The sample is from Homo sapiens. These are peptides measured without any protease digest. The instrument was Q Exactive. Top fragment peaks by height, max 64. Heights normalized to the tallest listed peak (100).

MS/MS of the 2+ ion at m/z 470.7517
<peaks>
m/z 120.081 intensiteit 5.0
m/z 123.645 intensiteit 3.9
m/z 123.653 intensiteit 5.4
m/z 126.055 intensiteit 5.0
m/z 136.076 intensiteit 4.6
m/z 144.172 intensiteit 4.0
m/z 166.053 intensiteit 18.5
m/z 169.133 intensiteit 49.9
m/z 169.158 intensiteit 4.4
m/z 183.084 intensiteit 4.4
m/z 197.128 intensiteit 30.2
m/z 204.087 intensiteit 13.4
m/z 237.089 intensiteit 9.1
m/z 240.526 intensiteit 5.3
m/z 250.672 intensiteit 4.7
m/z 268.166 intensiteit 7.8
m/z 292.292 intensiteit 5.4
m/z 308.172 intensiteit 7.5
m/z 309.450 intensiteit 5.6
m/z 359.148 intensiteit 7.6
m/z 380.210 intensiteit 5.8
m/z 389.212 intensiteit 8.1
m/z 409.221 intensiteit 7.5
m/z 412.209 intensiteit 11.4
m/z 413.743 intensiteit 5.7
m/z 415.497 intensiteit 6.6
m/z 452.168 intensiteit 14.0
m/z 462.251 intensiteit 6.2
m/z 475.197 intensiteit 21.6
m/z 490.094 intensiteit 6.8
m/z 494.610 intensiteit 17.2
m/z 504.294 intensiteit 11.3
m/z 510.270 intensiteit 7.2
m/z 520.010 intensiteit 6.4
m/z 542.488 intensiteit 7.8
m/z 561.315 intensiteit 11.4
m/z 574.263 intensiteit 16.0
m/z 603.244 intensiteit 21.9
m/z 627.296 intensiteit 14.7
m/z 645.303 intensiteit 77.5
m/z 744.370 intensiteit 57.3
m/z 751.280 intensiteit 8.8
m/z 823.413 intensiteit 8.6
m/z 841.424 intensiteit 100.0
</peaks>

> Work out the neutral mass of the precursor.
The neutral mass is 939.489 Da, from (m/z − 1.00728) × 2.

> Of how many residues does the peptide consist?
9 residues.

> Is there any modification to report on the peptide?
Yes; oxidation on M9.

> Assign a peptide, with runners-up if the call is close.
VPVAVHTAM[+15.9949], 99%

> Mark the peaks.
| m/z | ion |
|---|---|
| 841.424 | y8 |
| 645.303 | y6 |
| 744.370 | y7 |
| 169.133 | a2 |
| 197.128 | b2 |
| 475.197 | y4 |
| 166.053 | y1 |
| 574.263 | y5 |
| 627.296 | y6-H2O |
| 412.209 | y8-H2O++ |
| 504.294 | internal PVAVH |
| 237.089 | y2 |
| 823.413 | y8-H2O |
| 268.166 | internal PVA |
| 409.221 | internal AVHT |
| 308.172 | internal AVH |
| 510.270 | y5-CH4SO |

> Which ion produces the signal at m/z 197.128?
You are looking at b2 at m/z 197.128, which corresponds to the first 2 residues (VP), charge 1+.

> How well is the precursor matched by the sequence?
The computed m/z is 470.7497; the error is therefore +4.3 ppm.

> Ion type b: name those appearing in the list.
b2.

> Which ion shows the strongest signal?
What appears at m/z 841.424 is y8, namely the last 8 residues (PVAVHTAM), charge 1+.